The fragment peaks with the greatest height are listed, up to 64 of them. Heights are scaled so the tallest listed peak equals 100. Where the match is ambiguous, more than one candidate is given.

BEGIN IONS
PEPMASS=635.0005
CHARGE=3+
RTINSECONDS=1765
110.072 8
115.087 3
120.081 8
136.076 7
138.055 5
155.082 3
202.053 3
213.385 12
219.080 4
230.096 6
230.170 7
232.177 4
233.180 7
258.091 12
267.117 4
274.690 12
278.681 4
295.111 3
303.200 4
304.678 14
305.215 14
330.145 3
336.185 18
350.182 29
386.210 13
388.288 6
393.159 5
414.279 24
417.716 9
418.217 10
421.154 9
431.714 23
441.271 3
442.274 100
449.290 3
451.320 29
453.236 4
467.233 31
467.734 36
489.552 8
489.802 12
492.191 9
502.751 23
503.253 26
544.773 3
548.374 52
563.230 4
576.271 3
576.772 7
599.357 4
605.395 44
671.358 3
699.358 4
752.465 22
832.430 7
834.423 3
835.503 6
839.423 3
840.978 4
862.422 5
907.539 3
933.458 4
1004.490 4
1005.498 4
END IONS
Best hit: (+304.21)-HPC(+57.02)YAAM(+15.99)FGPK(+304.21)
ID confidence: 0.99
Mods: a TMTpro tag on the N-terminus, carbamidomethylation on C3, oxidation on M7 and a TMTpro tag on K11; Elemental formula: C74[13C]14H133N17[15N]4O21S2; Calculated mass: 1901.9777 Da; Mass error: +1.0 ppm; Explained intensity: 71%; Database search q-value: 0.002; Organism: Homo sapiens; Specificity: one end was not made by the enzyme
Marked peaks:
ion	m/z
imm. H	110.072
imm. F	120.081
imm. Y	136.076
internal GP	155.082
internal AM(+15.99)	219.080
internal PC(+57.02)-28	230.096
internal PC(+57.02)	258.091
internal M(+15.99)F-28	267.117
y(2)(2+)	274.690
internal M(+15.99)F	295.111
y(3)(2+)	303.200
tag ion	305.215
b(3)(2+)	350.182
a(1)	414.279
internal PC(+57.02)Y	421.154
b(4)(2+)	431.714
b(1)	442.274
y(1)	451.320
b(5)(2+)	467.233
internal PC(+57.02)YA	492.191
b(6)(2+)	502.751
b(6)(2+) iso1	503.253
y(2)	548.374
internal PC(+57.02)YAA	563.230
b(7)(2+)	576.271
y(3)	605.395
a(3)	671.358
b(3)	699.358
y(4)	752.465
a(4)	834.423
y(5)-64	835.503
b(4)	862.422
b(5)	933.458
b(6)	1004.490
b(6) iso1	1005.498

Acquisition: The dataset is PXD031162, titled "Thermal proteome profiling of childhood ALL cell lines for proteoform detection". organism=Homo sapiens. Experimental condition: material: cells; health: childhood B cell precursor acute lymphoblastic leukemia; extract: soluble protein after heat treatment; fraction: 56. Peptides were generated by digestion with trypsin. Instrument and fragmentation method: Q Exactive HF, HCD.